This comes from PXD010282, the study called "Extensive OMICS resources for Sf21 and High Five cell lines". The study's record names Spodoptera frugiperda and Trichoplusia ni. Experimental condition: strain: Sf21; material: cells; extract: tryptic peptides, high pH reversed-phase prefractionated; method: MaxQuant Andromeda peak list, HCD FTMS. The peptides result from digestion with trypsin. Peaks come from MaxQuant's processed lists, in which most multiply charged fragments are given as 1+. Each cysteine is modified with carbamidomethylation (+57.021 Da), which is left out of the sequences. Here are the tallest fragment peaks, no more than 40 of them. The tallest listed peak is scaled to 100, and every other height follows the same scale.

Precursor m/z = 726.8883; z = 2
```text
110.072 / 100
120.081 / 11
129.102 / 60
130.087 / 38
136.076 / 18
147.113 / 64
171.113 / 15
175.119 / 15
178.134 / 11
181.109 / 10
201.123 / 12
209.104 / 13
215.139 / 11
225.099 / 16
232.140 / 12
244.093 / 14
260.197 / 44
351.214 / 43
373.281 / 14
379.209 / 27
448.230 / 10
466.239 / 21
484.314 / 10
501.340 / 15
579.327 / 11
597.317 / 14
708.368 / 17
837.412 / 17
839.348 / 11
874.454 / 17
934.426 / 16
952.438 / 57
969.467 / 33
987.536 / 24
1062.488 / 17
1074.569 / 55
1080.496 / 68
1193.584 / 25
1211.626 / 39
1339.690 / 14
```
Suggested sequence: LGAHSLEEDQLLK [0.99]
Modified residues: none
Chemical formula: C63H105N17O22
Matched intensity: 88%
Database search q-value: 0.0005
Neutral mass: 1451.762 Da
Order taken from the database: none
Annotation:
- 110.072: imm(H)
- 1080.496: b10
- 147.113: y1
- 129.102: y1-H2O
- 952.438: b9
- 1074.569: y9
- 260.197: y2
- 351.214: a4
- 1211.626: y10
- 130.087: y1-NH3
- 379.209: b4
- 1193.584: b11
- 987.536: y8
- 466.239: b5
- 1062.488: b10-H2O
- 874.454: y7
- 708.368: b7
- 837.412: b8
- 225.099: internal-HS
- 934.426: b9-H2O
- 171.113: b2
- 501.340: y4
- 1339.690: y12
- 373.281: y3
- 244.093: internal-DQ
- 597.317: y10-H2O++
- 209.104: internal-AH
- 201.123: internal-SL
- 579.327: b6
- 484.314: y4-NH3
- 181.109: internal-AH-CO
- 448.230: b5-H2O